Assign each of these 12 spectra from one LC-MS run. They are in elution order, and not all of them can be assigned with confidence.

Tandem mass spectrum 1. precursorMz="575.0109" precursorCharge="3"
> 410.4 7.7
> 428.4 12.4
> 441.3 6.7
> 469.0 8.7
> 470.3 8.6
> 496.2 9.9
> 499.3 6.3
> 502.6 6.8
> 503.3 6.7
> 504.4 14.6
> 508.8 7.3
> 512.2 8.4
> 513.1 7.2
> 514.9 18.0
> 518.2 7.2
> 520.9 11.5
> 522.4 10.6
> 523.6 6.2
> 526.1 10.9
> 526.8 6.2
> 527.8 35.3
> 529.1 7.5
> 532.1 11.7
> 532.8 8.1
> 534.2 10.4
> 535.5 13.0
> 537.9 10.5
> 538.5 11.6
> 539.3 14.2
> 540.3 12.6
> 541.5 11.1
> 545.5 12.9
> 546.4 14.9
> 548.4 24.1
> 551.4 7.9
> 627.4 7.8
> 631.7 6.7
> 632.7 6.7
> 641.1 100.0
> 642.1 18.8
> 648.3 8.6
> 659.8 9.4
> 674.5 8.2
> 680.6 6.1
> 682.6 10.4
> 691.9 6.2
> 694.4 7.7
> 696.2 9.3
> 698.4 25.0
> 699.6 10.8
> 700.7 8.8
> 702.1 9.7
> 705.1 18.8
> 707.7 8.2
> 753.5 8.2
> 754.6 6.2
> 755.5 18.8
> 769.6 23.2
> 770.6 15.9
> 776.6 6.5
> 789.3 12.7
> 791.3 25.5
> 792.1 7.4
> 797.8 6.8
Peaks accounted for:
410.4: y(4)-H2O
428.4: y(4)
527.8: y(16) 3+
627.4: y(6)
641.1: y(13) 2+
682.6: b(8)
698.4: y(7)
699.6: y(7) M+1
705.1: y(14) 2+
753.5: b(16) 2+
755.5: y(15) 2+
769.6: y(8) or b(9)
789.3: b(17) 2+
791.3: y(16) 2+
Proposed peptide: AAATKPAASK[Carbamidomethyl]AAAKPLAK, 0.70
Measured neutral mass: 1722.011 Da

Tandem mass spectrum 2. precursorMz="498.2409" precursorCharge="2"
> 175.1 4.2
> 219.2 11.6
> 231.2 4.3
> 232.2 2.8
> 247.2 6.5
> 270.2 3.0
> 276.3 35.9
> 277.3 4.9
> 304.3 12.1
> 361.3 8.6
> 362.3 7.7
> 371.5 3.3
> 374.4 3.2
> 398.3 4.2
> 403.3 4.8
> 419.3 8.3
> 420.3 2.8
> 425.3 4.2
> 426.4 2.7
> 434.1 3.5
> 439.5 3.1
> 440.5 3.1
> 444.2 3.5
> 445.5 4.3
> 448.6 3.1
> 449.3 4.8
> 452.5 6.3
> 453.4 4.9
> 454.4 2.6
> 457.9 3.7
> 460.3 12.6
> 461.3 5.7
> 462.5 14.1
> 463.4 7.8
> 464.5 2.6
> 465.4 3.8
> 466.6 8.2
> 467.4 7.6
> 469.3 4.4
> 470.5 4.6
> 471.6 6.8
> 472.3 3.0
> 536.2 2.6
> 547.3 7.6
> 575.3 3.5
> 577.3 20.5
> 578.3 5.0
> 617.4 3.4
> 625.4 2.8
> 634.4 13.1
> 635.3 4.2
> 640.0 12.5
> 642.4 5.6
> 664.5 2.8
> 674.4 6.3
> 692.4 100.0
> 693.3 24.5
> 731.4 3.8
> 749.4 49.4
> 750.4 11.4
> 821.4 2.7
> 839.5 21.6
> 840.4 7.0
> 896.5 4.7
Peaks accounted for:
175.1: y(1)
219.2: a(2)
247.2: b(2)
361.3: y(2)
449.3: b(4)
460.3: y(3)
536.2: b(5)
547.3: y(4)
634.4: y(5)
731.4: y(6)-H2O
749.4: y(6)
750.4: y(6) M+1
821.4: b(7)
896.5: y(7)
Proposed peptide: VFDSSVE[Carbamidomethyl]R, 0.70
Measured neutral mass: 994.467 Da

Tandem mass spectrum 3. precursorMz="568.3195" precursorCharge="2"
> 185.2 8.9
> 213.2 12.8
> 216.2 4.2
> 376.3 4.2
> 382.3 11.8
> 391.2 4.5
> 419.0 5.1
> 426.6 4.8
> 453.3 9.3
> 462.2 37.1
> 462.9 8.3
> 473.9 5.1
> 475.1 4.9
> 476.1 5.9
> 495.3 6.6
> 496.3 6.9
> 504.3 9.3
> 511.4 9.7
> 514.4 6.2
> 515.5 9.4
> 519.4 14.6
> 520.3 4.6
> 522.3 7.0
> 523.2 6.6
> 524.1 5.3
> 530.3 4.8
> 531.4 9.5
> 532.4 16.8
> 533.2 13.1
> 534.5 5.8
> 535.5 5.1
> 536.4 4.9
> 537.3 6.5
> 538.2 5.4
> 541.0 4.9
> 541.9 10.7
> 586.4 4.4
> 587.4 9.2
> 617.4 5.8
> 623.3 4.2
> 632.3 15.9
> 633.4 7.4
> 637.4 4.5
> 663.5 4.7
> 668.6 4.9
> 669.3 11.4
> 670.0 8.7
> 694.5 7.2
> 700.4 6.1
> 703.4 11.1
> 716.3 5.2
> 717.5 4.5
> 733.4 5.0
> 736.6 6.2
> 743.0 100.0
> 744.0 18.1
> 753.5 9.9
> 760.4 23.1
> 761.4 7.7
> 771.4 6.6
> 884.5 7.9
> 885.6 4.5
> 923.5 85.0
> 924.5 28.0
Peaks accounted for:
185.2: a(2)
213.2: b(2)
376.3: b(3)
453.3: y(8)-H2O 2+
462.2: y(8) 2+
504.3: b(5)
519.4: y(4)
520.3: y(4) M+1
617.4: b(6)
632.3: y(5)
633.4: y(5) M+1
703.4: y(6)
760.4: y(7)
771.4: b(7)-H2O
923.5: y(8)
924.5: y(8) M+1
Proposed peptide: IVYGALD[Carbamidomethyl]TVK, 0.70
Measured neutral mass: 1134.624 Da

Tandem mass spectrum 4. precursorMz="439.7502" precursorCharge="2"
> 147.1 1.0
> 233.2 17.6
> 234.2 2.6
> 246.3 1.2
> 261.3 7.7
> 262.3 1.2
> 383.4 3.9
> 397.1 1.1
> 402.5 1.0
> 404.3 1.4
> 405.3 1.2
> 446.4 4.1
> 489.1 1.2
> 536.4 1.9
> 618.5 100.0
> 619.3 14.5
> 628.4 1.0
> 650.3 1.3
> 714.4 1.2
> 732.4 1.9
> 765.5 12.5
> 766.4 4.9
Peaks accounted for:
147.1: y(1)
233.2: a(2)
246.3: y(2)
261.3: b(2)
383.4: y(6) 2+
446.4: y(4)
618.5: y(5)
619.3: y(5) M+1
714.4: b(6)-H2O
732.4: b(6)
765.5: y(6)
766.4: y(6) M+1
Proposed peptide: LFD[Carbamidomethyl]SLVK, 0.90
Matched intensity: 92%; Measured neutral mass: 877.486 Da

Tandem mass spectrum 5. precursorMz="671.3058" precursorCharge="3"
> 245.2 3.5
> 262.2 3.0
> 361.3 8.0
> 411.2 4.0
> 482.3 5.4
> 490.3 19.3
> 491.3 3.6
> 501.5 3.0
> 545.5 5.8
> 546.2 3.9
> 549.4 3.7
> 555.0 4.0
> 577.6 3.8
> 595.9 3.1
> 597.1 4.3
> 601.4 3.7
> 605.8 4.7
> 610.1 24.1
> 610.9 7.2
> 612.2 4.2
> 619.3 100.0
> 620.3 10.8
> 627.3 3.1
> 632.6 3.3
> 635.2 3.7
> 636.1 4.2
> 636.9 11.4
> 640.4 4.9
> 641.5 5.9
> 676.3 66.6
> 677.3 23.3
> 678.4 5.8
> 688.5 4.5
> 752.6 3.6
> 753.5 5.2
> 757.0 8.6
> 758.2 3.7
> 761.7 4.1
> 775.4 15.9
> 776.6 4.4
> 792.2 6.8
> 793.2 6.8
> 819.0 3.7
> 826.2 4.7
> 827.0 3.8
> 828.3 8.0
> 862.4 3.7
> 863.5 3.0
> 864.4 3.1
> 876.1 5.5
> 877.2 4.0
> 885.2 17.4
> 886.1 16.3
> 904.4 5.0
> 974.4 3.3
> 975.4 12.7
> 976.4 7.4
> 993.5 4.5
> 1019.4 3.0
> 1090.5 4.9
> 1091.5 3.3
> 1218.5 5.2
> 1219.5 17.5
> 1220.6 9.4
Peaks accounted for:
262.2: y(2)
361.3: y(3)
411.2: b(4)-H2O
482.3: b(5)-H2O
490.3: y(4)
491.3: y(4) M+1
619.3: y(5)
620.3: y(5) M+1
676.3: y(6)
677.3: y(6) M+1
757.0: y(13) 2+
775.4: y(7)
776.6: y(7) M+1
862.4: b(8)-H2O
876.1: b(16) 2+
885.2: y(16) 2+
904.4: y(8)
975.4: b(9)-H2O
993.5: b(9)
1019.4: y(9)
1090.5: b(10)-H2O
1219.5: b(11)-H2O
1220.6: b(11)-H2O M+1
Proposed peptide: ELDAAN[Deamidated]HQLDEVGEEVSR, 0.80; else ELDAANHQ[Deamidated]LDEVGEEVSR, 0.15
Localization is not certain.
Measured neutral mass: 2010.896 Da

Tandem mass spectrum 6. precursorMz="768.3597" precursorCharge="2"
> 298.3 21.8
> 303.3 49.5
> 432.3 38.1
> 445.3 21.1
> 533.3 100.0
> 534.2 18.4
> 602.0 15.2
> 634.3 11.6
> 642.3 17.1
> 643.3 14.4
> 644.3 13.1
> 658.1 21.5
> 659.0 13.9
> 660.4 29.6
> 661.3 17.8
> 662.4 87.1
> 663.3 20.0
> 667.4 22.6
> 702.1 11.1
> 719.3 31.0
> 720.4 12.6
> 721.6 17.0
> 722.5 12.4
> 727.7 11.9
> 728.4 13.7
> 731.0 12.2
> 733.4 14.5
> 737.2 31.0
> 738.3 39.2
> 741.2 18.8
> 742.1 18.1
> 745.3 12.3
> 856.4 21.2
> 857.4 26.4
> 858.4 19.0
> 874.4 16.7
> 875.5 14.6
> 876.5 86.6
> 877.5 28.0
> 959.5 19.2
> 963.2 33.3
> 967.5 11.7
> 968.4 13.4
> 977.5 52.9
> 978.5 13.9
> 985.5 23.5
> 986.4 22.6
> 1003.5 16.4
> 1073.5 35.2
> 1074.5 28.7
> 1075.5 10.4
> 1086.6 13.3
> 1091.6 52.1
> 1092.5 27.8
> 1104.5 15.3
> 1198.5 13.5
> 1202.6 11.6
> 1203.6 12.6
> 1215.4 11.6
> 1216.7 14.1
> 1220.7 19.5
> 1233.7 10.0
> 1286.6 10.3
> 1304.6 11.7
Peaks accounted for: no assignments
Proposed peptide: not identified
Measured neutral mass: 1534.705 Da

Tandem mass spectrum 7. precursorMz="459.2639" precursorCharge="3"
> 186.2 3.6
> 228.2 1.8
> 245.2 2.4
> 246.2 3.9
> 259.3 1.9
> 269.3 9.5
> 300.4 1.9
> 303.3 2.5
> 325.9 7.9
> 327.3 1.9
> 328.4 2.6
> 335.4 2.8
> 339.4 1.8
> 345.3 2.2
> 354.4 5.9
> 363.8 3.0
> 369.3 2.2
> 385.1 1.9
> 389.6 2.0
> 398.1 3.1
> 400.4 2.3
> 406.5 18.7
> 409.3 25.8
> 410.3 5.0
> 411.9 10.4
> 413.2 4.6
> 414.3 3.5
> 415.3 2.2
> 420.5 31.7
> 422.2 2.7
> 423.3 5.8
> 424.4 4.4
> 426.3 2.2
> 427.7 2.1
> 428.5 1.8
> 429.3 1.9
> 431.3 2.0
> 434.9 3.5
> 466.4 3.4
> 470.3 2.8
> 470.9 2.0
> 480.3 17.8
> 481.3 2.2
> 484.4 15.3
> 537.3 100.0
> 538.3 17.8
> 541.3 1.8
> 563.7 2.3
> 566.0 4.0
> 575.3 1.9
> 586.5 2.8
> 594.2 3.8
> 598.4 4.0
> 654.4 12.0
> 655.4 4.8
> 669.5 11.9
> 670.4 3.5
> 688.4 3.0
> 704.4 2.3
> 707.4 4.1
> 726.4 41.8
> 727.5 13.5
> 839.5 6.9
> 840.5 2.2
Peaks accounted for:
186.2: b(1)
246.2: y(2)
269.3: y(5) 2+
325.9: y(6) 2+
354.4: y(7) 2+
363.8: b(6) 2+
409.3: y(3)
410.3: y(3) M+1
420.5: b(7) 2+
480.3: y(4)
481.3: y(4) M+1
484.4: b(9) 2+
537.3: y(5)
538.3: y(5) M+1
566.0: b(10) 2+
598.4: b(4)
669.5: b(5)
670.4: b(5) M+1
707.4: y(7)
726.4: b(6)
727.5: b(6) M+1
839.5: b(7)
840.5: b(7) M+1
Proposed peptide: [Carbamidomethyl]-KIWLAGIGAYAR, 0.30; else K[Carbamidomethyl]IWLAGIGAYAR, 0.25
Localization is not certain.
Measured neutral mass: 1374.770 Da

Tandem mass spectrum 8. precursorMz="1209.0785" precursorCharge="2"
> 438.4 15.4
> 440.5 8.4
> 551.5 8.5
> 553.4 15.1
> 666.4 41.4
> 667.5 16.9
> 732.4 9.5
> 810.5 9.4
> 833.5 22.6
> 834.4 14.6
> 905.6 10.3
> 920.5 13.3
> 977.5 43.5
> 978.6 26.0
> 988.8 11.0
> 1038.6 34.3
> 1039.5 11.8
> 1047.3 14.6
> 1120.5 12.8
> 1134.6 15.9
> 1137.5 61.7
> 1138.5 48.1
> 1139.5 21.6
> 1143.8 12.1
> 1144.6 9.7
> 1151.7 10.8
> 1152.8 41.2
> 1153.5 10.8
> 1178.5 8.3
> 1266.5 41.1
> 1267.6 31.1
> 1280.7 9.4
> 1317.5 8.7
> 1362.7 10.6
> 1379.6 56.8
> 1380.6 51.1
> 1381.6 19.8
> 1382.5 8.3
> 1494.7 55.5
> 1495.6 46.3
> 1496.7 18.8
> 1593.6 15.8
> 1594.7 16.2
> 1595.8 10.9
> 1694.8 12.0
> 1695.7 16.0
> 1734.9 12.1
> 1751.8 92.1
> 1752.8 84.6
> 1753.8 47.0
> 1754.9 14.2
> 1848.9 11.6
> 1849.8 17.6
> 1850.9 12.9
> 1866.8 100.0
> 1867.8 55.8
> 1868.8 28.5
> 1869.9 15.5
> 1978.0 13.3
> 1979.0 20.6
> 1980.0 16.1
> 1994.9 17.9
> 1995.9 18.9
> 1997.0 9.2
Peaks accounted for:
551.5: b(5)
666.4: b(6)
667.5: b(6) M+1
732.4: y(6)
833.5: y(7)
834.4: y(7) M+1
905.6: b(9)-H2O
920.5: y(8)
977.5: y(9)
978.6: y(9) M+1
1038.6: b(10)
1039.5: b(10) M+1
1120.5: y(10)-NH3
1134.6: b(11)-NH3
1137.5: y(10)
1138.5: y(10) M+1
1151.7: b(11)
1152.8: y(21) 2+
1266.5: y(11)
1267.6: y(11) M+1
1280.7: b(12)
1362.7: y(12)-NH3
1379.6: y(12)
1380.6: y(12) M+1
1494.7: y(13)
1495.6: y(13) M+1
1593.6: y(14)
1594.7: y(14) M+1
1694.8: y(15)
1734.9: y(16)-NH3
1751.8: y(16)
1752.8: y(16) M+1
1848.9: y(17)-H2O
1849.8: y(17)-NH3
1850.9: y(17)-NH3 M+1
1866.8: y(17)
1867.8: y(17) M+1
1994.9: y(18)
1995.9: y(18) M+1
Proposed peptide: IPLVQN[Deamidated]GTVDLEC[Carbamidomethyl]GSTTNNVER, 0.95
Matched intensity: 76%; Measured neutral mass: 2416.142 Da

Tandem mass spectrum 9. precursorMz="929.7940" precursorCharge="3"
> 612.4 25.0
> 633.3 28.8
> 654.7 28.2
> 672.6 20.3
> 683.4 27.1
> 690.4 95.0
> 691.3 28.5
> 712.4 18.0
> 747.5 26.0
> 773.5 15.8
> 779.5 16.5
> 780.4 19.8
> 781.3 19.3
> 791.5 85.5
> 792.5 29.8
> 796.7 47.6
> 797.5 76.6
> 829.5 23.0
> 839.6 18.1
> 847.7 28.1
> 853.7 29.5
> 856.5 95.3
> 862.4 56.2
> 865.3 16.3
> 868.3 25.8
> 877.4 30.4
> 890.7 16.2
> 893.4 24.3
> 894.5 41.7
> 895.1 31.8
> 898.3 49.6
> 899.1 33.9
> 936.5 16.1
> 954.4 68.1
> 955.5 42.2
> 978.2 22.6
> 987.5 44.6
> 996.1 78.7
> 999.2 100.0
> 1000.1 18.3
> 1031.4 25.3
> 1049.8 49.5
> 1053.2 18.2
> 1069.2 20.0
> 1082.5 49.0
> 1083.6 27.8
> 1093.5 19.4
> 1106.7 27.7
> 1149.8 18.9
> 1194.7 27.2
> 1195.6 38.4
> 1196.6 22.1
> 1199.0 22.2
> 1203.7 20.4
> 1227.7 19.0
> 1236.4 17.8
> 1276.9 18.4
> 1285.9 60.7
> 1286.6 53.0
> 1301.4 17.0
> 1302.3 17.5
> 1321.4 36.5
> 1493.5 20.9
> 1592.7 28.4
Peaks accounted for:
612.4: b(6)
633.3: y(7)
683.4: b(7) or y(14) 2+
690.4: y(8)
691.3: y(8) M+1
747.5: b(15) 2+
780.4: b(8)-NH3
791.5: y(9)
792.5: y(9) M+1
796.7: b(16) 2+
853.7: b(17) 2+
894.5: b(9)
936.5: y(10)-H2O
954.4: y(10)
955.5: y(10) M+1
996.1: y(20) 2+
999.2: b(19) 2+
1049.8: b(20) 2+
1053.2: y(21) 2+
1069.2: b(21)-H2O 2+
1082.5: y(11)
1083.6: y(11) M+1
1093.5: b(11)
1106.7: b(22) 2+
1194.7: y(24)-H2O 2+
1195.6: y(12)
1196.6: y(12) M+1
1203.7: y(24) 2+
1236.4: b(25) 2+
1285.9: b(26) 2+
1321.4: b(27) 2+
1592.7: b(16)
Proposed peptide: GQPVTEANPQAN[Deamidated]DVAVLQYTGGTTGVAK, 0.85; else GQPVTEANPQ[Deamidated]ANDVAVLQYTGGTTGVAK, 0.05
Localization is not certain.
Matched intensity: 57%; Measured neutral mass: 2786.360 Da

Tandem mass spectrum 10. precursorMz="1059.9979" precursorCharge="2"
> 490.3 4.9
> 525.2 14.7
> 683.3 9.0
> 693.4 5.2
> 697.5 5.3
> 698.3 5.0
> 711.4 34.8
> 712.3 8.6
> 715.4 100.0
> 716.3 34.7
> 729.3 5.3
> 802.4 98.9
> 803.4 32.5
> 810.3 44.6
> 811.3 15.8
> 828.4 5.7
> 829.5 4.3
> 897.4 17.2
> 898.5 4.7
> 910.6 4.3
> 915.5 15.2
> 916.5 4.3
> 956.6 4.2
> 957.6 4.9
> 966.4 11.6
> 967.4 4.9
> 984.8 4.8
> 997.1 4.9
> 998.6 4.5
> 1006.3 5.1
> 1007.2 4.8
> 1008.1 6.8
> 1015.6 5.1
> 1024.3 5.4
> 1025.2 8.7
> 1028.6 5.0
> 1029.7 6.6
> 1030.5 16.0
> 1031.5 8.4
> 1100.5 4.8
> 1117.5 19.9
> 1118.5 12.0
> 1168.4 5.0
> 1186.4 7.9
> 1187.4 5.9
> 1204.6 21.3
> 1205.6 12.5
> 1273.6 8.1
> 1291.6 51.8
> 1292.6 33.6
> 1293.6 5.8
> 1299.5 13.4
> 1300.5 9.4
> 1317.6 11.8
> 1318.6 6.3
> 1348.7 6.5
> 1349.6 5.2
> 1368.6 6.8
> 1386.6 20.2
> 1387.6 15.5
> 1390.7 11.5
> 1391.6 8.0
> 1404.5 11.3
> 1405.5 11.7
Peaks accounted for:
490.3: y(4)
525.2: b(4)-H2O
711.4: b(5)-H2O
715.4: y(6)
716.3: y(6) M+1
729.3: b(5)
802.4: y(7)
803.4: y(7) M+1
810.3: b(6)-H2O
828.4: b(6)
897.4: b(7)-H2O
910.6: y(16) 2+
915.5: y(8) or b(7)
1030.5: y(9)
1031.5: y(9) M+1
1100.5: y(10)-NH3
1117.5: y(10)
1118.5: y(10) M+1
1204.6: y(11)
1205.6: y(11) M+1
1273.6: y(12)-H2O
1291.6: y(12)
1292.6: y(12) M+1
1299.5: b(11)-H2O
1317.6: b(11)
1318.6: b(11) M+1
1386.6: b(12)-H2O
1390.7: y(13)
1391.6: y(13) M+1
1404.5: b(12)
1405.5: b(12) M+1
Proposed peptide: E[Carbamidomethyl]LQDWVSSSDLSPQDISR, 0.55; else ELQD[Carbamidomethyl]WVSSSDLSPQDISR, 0.20; else [Carbamidomethyl]-ELQDWVSSSDLSPQDISR, 0.10
Localization is not certain.
Measured neutral mass: 2117.981 Da

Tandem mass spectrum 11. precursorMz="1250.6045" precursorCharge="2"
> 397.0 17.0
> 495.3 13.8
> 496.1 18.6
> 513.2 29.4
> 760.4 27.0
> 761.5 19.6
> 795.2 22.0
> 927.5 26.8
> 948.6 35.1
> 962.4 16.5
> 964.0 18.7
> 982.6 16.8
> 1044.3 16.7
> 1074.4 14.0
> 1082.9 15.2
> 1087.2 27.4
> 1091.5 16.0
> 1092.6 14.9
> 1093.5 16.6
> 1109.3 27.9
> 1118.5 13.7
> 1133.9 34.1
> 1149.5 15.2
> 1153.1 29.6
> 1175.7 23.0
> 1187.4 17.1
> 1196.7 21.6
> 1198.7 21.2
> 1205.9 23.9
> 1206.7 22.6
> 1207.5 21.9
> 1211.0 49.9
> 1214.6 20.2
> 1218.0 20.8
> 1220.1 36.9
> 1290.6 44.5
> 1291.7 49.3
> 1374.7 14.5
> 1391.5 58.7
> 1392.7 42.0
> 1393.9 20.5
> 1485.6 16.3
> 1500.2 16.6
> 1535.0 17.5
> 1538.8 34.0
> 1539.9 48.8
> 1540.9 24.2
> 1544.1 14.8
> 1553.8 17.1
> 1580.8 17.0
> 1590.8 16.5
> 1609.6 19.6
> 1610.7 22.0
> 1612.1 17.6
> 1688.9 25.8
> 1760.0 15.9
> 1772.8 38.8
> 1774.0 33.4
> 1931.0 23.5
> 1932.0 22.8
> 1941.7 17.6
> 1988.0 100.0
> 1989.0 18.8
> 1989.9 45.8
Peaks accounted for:
397.0: y(3) or b(4)-NH3
495.3: b(5)-H2O
496.1: b(5)-NH3
513.2: b(5)
760.4: y(6)
948.6: y(8)
962.4: b(10)
1044.3: y(19) 2+
1091.5: b(11)-H2O
1093.5: y(20) 2+
1109.3: b(11)
1175.7: y(10)
1290.6: y(11)
1374.7: y(12)-NH3
1391.5: y(12)
1538.8: y(13)
1609.6: y(14)
1610.7: y(14) M+1
1772.8: y(15)
1774.0: y(15) M+1
1931.0: y(17)
1932.0: y(17) M+1
1988.0: y(18)
1989.0: y(18) M+1
Proposed peptide: EANVVGGTYAFTDNLSTSLYYSK, 0.90
Matched intensity: 42%; Measured neutral mass: 2499.194 Da

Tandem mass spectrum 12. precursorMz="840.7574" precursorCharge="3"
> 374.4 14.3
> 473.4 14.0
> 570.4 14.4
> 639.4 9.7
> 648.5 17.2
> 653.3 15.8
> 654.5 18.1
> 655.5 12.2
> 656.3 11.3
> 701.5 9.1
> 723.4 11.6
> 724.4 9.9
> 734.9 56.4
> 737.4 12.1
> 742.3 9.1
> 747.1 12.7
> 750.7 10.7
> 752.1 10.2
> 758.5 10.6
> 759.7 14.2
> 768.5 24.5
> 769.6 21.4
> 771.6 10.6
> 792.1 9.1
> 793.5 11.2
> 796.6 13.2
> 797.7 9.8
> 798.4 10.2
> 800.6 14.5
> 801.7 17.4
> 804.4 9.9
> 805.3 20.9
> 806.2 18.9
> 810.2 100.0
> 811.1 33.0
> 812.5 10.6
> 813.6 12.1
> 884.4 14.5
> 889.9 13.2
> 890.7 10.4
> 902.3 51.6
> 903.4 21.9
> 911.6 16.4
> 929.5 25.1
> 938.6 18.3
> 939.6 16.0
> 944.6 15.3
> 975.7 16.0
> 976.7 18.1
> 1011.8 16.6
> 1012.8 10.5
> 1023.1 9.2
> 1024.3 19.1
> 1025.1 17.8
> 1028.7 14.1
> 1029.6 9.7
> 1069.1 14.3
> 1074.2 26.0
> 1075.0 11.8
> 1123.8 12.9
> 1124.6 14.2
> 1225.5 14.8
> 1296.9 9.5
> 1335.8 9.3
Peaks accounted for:
374.4: y(3)
473.4: y(4)
570.4: b(6)
648.5: y(12) 2+
701.5: y(6)
742.3: b(8)
747.1: b(15) 2+
796.6: b(16) 2+
810.2: y(15) 2+
812.5: y(7)-H2O
884.4: b(9)-H2O
889.9: y(16) 2+
902.3: b(9)
903.4: b(9) M+1
911.6: y(8)-H2O
929.5: y(8)
1011.8: y(19) 2+
1028.7: y(9)
1029.6: y(9) M+1
1069.1: y(20) 2+
1074.2: b(21) 2+
1123.8: b(22) 2+
1225.5: b(12)
Proposed peptide: GVQVDAN[Deamidated]GC[Carbamidomethyl]PPEPVAVVEEVVVQK, 0.85
Matched intensity: 43%; Measured neutral mass: 2519.250 Da

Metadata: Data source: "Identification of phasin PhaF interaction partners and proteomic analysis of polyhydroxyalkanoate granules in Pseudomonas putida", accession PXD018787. The sample was sourced from Pseudomonas putida KT2440. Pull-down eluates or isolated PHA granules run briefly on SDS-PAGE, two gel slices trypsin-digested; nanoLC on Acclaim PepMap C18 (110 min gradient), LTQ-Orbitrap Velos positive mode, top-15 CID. Sample conditions: strain: KT2440; material: PHA granules; medium: M63 nitrogen-limited minimal medium with 15 mM sodium octanoate; time: 24 hours; extract: sucrose gradient granule isolation. The protein sample was treated with trypsin for digestion. The instrument in this experiment was LTQ Orbitrap Velos; ions were fragmented by CID. MS2 resolution: low (0.5 m/z tolerance).